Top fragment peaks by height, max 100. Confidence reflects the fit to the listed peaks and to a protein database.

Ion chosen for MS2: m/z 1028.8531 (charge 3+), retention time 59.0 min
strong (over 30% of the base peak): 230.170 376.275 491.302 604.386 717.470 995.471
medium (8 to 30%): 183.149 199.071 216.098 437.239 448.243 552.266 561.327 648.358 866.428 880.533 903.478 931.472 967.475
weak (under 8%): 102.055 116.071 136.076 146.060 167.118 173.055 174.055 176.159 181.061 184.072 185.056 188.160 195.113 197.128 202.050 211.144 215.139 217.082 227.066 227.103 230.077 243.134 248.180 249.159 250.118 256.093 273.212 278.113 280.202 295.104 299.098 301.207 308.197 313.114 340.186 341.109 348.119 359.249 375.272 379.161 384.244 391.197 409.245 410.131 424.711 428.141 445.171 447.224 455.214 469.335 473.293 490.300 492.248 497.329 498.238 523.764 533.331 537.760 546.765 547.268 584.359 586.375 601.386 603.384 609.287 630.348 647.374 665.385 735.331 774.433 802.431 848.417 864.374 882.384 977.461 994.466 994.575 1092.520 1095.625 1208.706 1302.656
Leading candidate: (tmt)-AM(ox)LSW(diox)EPPLEDGGSEITNYIIDK(tmt)
Confidence in the match: 90%
Modified residues: a TMT 6/10/11-plex tag on the N-terminus, oxidation on M2, dioxidation on W5 and a TMT 6/10/11-plex tag on K23
Precursor mass error: -1.3 ppm
Intensity explained: 83%
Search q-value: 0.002
Protein match: Titin (Ttn, A2ASS6)
Species: Mus musculus
Measured neutral mass: 3083.537 Da
Residues the ladder does not order: P8-L9, E10-E15
Ion assignments: 376.275 is y1, 491.302 is y2, 604.386 is y3, 717.470 is y4, 880.533 is y5, 994.575 is y6, 1095.625 is y7, 1208.706 is y8, 301.207 is b1, 448.243 is b2, 561.327 is b3, 648.358 is b4, 866.428 is b5, 995.471 is b6, 1092.520 is b7, 1302.656 is b9, 359.249 is y1-NH3, 473.293 is y2-H2O, 586.375 is y3-H2O, 384.244 is b2-CH4SO, 497.329 is b3-CH4SO, 584.359 is b4-CH4SO, 630.348 is b4-H2O, 802.431 is b5-CH4SO, 848.417 is b5-H2O, 931.472 is b6-CH4SO, 977.461 is b6-H2O, 273.212 is a1, 533.331 is a3, 967.475 is a6, 167.118 is int PP-CO, 173.055 is int DG, 183.149 is int PL-CO, 195.113 is int PP, 197.128 is int IT-H2O, 199.071 is int SE-H2O, 211.144 is int PL, 215.139 is int IT, 216.098 is int TN, 217.082 is int SE, 227.103 is int EP, 230.077 is int DGG, 243.134 is int LE, 250.118 is int NY-CO, 278.113 is int NY, 308.197 is int PPL, 340.186 is int PLE, 348.119 is int W(diox)E, 379.161 is int TNY, 391.197 is int NYI, 437.239 is int EPPL, 445.171 is int W(diox)EP, 455.214 is int PLED, 492.248 is int ITNY, 552.266 is int PPLED, 609.287 is int PPLEDG, 102.055 is immonium E, 136.076 is immonium Y, 230.170 is intact tag

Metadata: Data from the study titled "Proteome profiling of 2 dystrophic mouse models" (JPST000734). Taxon: Mus musculus. Sample conditions: strain: C57BL/6 background; material: tibialis anterior muscle; health: mixed: healthy and Duchenne muscular dystrophy models; time: 16 weeks of age; multiplexed genotypes: wild type, mdx, mdx52 (3 mice each); fraction: IEF fraction 11. Proteolysis was carried out with trypsin. Recorded with HCD fragmentation (instrument: Q Exactive).